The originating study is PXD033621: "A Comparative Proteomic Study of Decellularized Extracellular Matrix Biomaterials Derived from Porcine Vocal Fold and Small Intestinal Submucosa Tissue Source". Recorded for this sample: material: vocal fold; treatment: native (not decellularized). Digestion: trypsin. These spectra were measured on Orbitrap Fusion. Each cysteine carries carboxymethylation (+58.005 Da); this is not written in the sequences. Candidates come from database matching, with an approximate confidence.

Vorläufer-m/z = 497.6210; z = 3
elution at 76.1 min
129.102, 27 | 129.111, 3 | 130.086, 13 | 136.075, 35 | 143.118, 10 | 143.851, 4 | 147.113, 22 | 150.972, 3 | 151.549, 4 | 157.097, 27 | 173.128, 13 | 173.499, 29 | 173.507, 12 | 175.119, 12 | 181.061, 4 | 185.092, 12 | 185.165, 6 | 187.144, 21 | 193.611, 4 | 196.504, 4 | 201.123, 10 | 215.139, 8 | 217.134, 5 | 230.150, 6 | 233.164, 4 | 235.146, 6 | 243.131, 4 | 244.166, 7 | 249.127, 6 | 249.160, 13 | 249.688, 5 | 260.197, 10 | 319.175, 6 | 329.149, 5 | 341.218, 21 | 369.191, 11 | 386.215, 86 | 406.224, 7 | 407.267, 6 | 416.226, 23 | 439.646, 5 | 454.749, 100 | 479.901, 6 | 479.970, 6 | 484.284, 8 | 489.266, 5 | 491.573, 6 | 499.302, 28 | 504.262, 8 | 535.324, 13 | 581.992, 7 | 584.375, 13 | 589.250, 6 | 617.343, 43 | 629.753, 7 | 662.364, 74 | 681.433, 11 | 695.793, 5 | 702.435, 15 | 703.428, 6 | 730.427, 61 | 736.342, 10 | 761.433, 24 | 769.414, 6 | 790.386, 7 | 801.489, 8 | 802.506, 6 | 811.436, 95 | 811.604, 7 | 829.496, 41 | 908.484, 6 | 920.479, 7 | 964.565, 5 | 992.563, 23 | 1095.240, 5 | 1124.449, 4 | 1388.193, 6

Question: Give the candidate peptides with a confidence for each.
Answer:
* RPYSLLVYIPNR | confident, 99%

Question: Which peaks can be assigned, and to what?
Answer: Y immonium = 136.075 | y1 = 175.119 | y3^2+ = 193.611 | y3-NH3 = 369.191 | y3 = 386.215 | y4 = 499.302 | b4 = 504.262 | b5 = 617.343 | y5 = 662.364 | a6 = 702.435 | b6 = 730.427 | y6 = 761.433 | b7 = 829.496 | a8 = 964.565 | b8 = 992.563